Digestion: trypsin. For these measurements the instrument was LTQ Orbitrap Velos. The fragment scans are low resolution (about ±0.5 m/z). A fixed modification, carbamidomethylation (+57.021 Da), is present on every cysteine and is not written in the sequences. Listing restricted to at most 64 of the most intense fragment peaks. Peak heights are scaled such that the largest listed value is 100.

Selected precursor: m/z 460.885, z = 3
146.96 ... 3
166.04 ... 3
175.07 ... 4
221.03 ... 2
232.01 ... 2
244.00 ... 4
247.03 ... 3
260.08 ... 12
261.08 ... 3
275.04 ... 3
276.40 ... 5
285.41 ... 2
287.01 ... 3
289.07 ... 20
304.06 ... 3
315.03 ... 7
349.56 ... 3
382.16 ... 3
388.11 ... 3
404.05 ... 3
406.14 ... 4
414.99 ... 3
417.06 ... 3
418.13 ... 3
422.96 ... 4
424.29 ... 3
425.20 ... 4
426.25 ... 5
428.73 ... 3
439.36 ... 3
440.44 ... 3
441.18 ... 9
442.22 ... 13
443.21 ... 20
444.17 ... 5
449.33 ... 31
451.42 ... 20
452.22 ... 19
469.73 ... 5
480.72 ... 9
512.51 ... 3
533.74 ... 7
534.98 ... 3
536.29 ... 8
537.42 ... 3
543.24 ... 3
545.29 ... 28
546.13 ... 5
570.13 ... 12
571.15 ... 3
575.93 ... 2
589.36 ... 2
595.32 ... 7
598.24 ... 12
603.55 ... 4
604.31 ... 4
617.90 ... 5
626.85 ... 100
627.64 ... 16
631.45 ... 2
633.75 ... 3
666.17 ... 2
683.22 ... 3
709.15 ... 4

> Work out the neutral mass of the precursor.
Applying (m/z − 1.00728) × 3 yields 1379.633 Da.

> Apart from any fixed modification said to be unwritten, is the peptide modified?
No.

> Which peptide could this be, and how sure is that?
{"KYEMMKEHER": "99%"}

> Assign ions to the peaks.
* 175.07 = y1
* 304.06 = y2
* 441.18 = y3
* 480.72 = y7 2+
* 545.29 = y8 2+
* 570.13 = y4
* 571.15 = y4 isotope
* 626.85 = y9 2+
* 683.22 = b5

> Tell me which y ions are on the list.
y1, y2, y3, y4, y7, y8 and y9.

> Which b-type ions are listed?
b5.

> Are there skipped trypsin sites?
Cleavage was missed after K1 and K6, for a total of 2.